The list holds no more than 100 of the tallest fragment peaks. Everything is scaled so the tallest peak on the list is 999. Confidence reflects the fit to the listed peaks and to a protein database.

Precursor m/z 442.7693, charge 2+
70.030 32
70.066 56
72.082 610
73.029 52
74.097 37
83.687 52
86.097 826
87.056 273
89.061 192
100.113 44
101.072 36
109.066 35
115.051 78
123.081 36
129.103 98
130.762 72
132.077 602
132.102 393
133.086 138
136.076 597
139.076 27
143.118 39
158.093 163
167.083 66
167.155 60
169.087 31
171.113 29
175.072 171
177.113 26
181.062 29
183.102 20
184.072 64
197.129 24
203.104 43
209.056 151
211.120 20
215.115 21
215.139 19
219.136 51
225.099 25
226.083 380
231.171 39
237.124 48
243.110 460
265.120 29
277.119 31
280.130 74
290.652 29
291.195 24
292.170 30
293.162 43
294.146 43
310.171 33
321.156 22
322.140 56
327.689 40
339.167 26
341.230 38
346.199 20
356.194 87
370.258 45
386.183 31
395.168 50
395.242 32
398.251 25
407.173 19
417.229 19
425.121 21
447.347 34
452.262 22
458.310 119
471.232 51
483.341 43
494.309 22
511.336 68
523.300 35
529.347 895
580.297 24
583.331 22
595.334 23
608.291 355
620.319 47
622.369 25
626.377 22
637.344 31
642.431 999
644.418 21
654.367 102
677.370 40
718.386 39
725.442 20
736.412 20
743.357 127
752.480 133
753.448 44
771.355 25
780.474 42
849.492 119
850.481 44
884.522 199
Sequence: NQLARAVL
Conf.: 99%
PTMs: none
Chemical formula: C38H69N13O11
Calculated mass: 883.5240 Da
Matched intensity: 51%
Bond coverage: 6 of 7
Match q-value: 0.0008
Source protein: Probable helicase senataxin (SETX, Q7Z333)
Organism: Homo sapiens
Order taken from the database: N1-Q2
Fragment annotation: 72.082: imm(V), 86.097: imm(L/I), 87.056: a1, 101.072: imm(Q), 132.102: y1, 143.118: internal-AV-CO, 171.113: internal-AV, 215.115: a2, 225.099: b2-H2O, 226.083: b2-NH3, 231.171: y2, 243.110: b2, 292.170: b5²⁺, 327.689: b6²⁺, 339.167: b3-NH3, 341.230: internal-LAR, 356.194: b3, 398.251: internal-ARAV, 458.310: y4, 529.347: y5, 583.331: b5, 626.377: a6, 637.344: b6-NH3, 642.431: y6, 654.367: b6, 736.412: b7-NH3

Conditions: The sample under study is from Homo sapiens. Conditions of this sample: material: leukemic blasts; clinical group: acute myeloid leukemia; extract: MHC class I peptides. The peptides were not produced by a protease digestion step. Instrument = Q Exactive HF.